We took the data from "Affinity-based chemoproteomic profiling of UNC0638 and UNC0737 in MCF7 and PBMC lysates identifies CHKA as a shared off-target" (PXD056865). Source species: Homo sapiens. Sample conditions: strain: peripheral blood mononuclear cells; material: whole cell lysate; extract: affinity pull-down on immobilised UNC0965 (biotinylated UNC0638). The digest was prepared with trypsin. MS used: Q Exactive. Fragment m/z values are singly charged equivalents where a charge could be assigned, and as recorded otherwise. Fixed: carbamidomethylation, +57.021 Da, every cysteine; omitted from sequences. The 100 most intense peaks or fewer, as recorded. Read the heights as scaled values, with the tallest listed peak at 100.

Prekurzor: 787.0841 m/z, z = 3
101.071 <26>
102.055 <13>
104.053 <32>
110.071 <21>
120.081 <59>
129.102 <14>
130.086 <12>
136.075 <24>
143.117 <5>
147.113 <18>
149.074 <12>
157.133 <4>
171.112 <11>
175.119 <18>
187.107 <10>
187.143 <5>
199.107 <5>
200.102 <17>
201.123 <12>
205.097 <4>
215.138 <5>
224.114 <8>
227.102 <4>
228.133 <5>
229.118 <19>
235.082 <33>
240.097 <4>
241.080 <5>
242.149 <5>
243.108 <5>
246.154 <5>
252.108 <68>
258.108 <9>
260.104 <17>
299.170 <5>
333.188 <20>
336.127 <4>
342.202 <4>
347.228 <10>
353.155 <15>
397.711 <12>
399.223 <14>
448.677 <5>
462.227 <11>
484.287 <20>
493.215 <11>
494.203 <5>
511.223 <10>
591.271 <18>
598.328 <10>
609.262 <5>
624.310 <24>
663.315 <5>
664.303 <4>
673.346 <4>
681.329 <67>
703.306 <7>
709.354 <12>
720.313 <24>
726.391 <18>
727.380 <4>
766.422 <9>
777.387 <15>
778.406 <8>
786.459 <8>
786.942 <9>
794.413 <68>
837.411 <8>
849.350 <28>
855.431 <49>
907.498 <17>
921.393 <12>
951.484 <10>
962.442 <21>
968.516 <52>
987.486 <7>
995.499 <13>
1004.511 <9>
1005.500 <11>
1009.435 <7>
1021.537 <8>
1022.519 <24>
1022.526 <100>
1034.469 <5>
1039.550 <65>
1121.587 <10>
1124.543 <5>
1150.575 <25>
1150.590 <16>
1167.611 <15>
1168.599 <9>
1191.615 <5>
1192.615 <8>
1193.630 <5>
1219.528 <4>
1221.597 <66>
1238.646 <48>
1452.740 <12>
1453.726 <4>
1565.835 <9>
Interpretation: NHTSALGLLDVAQALEQNHSLK, 99%
PTMs: none
Calculated mass: 2358.2292 Da
Precursor mass error: +0.6 ppm
Intensity explained: 65%
Bonds covered: 18 of 21
Protein's organism: Homo sapiens
Precursor neutral mass: 2358.230 Da
Residues the ladder does not order: N1-H2, S4-A5, S20-L21
Explained peaks: 147.113 -> y1+; 347.228 -> y3+; 484.287 -> y4+; 598.328 -> y5+; 726.391 -> y6+; 855.431 -> y7+; 968.516 -> y8+; 1039.550 -> y9+; 1167.611 -> y10+; 1238.646 -> y11+; 1452.740 -> y13+; 1565.835 -> y14+; 252.108 -> b2+; 353.155 -> b3+; 511.223 -> b5+; 624.310 -> b6+; 681.329 -> b7+; 794.413 -> b8+; 397.711 -> b8++; 907.498 -> b9+; 1022.526 -> b10+; 1121.587 -> b11+; 129.102 -> y1-H2O+; 130.086 -> y1-NH3+; 709.354 -> y6-NH3+; 837.411 -> y7-H2O+; 951.484 -> y8-NH3+; 1021.537 -> y9-H2O+; 1150.590 -> y10-NH3+; 235.082 -> b2-NH3+; 336.127 -> b3-NH3+; 493.215 -> b5-H2O+; 494.203 -> b5-NH3+; 663.315 -> b7-H2O+; 664.303 -> b7-NH3+; 777.387 -> b8-NH3+; 1004.511 -> b10-H2O+; 1005.500 -> b10-NH3+; 224.114 -> a2+; 766.422 -> a8+; 143.117 -> internal LG-CO; 171.112 -> internal LG; 200.102 -> internal AQ; 201.123 -> internal SL; 229.118 -> internal LD; 240.097 -> internal EQ-H2O; 242.149 -> internal ALG; 243.108 -> internal QN; 258.108 -> internal EQ; 299.170 -> internal VAQ; 342.202 -> internal LLD; 399.223 -> internal GLLD; 101.071 -> immonium Q; 102.055 -> immonium E; 110.071 -> immonium H